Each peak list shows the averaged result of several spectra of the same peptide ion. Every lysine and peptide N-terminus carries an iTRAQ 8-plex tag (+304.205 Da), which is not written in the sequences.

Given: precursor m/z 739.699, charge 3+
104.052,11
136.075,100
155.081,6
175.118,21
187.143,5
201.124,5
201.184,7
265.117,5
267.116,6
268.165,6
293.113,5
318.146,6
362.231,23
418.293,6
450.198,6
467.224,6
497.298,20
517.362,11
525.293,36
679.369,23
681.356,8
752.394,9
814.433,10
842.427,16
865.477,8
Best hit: GYPGYMYTDLATIYER
Estimated confidence: high
Formula: C95[13C]7H149N22[15N]O30S | Monoisotopic mass: 2216.0767 Da | Order taken from the database: P3-G4, M6-D9, T12-I13, Y14-E15
Matched peaks: 104.052 = imm. M, 136.075 = imm. Y, 155.081 = internal PG, 175.118 = y1, 265.117 = internal YT, 293.113 = internal YE, 318.146 = internal YPG, 362.231 = b1, 450.198 = y3-NH3, 467.224 = y3, 497.298 = a2, 525.293 = b2, 679.369 = b4, 681.356 = y5, 752.394 = y6, 814.433 = a5, 842.427 = b5, 865.477 = y7

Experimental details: Sampled organism(s): Arabidopsis thaliana. Fragmentation | HCD.